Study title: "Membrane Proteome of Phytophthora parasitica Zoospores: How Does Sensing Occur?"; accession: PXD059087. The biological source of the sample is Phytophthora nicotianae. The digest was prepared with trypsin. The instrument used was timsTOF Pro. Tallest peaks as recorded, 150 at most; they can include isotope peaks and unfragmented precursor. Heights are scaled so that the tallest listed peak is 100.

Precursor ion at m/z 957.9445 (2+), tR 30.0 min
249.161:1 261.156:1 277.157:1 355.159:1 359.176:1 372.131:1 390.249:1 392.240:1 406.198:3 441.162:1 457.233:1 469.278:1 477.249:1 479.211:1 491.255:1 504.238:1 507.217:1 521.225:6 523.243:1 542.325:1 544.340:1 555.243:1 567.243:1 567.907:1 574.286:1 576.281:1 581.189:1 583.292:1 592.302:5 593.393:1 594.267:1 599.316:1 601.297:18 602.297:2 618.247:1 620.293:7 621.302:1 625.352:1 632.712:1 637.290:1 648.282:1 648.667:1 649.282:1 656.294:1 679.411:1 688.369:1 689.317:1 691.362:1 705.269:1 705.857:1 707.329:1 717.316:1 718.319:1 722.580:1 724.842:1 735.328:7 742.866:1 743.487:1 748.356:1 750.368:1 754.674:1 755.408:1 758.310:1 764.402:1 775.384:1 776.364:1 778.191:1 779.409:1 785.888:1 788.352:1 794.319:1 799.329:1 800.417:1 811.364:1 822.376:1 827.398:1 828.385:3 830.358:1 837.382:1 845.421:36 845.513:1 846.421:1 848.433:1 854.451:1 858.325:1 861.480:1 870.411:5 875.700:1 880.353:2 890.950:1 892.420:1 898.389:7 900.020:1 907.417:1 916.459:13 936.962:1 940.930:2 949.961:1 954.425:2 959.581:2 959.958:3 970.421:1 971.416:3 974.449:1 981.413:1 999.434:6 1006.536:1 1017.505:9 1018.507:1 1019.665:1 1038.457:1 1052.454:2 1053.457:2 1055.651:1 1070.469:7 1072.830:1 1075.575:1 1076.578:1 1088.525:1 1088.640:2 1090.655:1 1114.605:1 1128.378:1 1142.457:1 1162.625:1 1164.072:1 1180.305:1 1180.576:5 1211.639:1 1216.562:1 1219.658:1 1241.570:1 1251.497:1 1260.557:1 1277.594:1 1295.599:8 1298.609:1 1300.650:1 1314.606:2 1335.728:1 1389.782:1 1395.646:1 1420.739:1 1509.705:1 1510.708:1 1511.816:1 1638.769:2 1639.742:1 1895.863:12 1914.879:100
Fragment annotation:
261.156  y2 +NK
504.238  y4 +NE
601.297  y5 +P
748.356  y6 +F
845.421  y7 +P
916.459  y8 +A
1017.505  y9 +T
1180.576  y10 +Y
1295.599  y11 +D
1509.705  y13 +DV
1638.769  y14 +E
277.157  b2 +YL
406.198  b3 +E
521.225  b4 +D
620.293  b5 +V
735.328  b6 +D
898.389  b7 +Y
999.434  b8 +T
1070.469  b9 +A
1314.606  b11 +PF
583.292  y5-18
827.398  y7-18
828.385  y7-17
1277.594  y11-18
689.317  y12-17(2+)
811.364  y14-17(2+)
717.316  b6-18
981.413  b8-18
1052.454  b9-18
249.161  a2
592.302  a5
707.329  a6
1914.879  p
359.176  int(FPN)
457.233  int(LEDV)
602.297  y5 M+1
621.302  b5 M+1
718.319  b6-18 M+1
846.421  y7 M+1
1018.507  y9 M+1
1053.457  b9-18 M+1
1510.708  y13 M+1
Matches:
1) YLEDVDYTAPFPNENK [0.99]
Molecular formula: C87H123N19O30 | Calculated monoisotopic mass: 1913.8683 Da | Precursor neutral mass: 1913.874 Da | Peptide ends: one end was not made by the enzyme